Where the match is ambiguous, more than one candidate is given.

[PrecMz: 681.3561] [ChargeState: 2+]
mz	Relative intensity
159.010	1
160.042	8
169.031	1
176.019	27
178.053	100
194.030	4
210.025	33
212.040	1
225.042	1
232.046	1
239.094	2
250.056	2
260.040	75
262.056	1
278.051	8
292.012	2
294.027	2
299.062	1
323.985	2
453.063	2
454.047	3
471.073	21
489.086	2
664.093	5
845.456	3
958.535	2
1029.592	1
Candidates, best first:
* TAC(+57.02)AINK(+27.99)VLMGR	very weak
Observed mass: 1360.698 Da
Fragment ions: {"y7": 845.46, "y8": 958.54, "y9": 1029.59}

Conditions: This one is from Homo sapiens. Sample conditions: strain: HTR-8/SVneo; material: cell lysate; treatment: anti-HA immunoprecipitation; extract: anti-HA immunoprecipitate, in-gel tryptic digest. The enzyme used for digestion was trypsin. The mass spectrometer was Orbitrap Eclipse. Peaks come from MaxQuant's processed lists, in which most multiply charged fragments are given as 1+.